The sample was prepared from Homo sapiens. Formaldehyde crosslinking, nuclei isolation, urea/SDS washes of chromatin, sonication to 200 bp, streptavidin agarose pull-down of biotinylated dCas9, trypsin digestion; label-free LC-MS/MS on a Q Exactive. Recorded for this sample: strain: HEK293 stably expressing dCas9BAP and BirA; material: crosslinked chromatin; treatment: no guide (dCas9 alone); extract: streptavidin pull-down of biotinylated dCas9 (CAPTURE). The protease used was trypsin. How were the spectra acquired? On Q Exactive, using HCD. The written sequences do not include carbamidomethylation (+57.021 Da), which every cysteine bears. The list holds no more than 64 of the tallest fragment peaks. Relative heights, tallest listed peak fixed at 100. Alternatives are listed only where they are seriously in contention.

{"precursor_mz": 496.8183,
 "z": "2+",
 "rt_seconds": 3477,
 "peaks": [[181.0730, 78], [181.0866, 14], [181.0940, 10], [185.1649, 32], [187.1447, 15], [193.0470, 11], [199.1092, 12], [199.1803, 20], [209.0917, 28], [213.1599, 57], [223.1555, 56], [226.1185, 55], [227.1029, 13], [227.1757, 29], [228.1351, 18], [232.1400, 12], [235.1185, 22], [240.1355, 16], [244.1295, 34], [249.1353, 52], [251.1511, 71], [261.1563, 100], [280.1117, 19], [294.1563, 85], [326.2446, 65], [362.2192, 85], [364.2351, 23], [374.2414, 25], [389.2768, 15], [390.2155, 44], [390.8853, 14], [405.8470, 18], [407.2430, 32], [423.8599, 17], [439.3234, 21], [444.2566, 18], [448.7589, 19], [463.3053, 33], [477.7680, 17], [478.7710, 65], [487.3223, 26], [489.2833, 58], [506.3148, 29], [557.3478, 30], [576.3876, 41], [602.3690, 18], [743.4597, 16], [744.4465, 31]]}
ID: (carb)-HLIVLINK, medium
Measured neutral mass: 991.622 Da
Assigned peaks:
| m/z | ion |
|---|---|
| 181.0730 | b1 |
| 244.1295 | y2-NH3 |
| 261.1563 | y2 |
| 294.1563 | b2 |
| 326.2446 | LIV internal |
| 374.2414 | y3 |
| 407.2430 | b3 |
| 487.3223 | y4 |
| 506.3148 | b4 |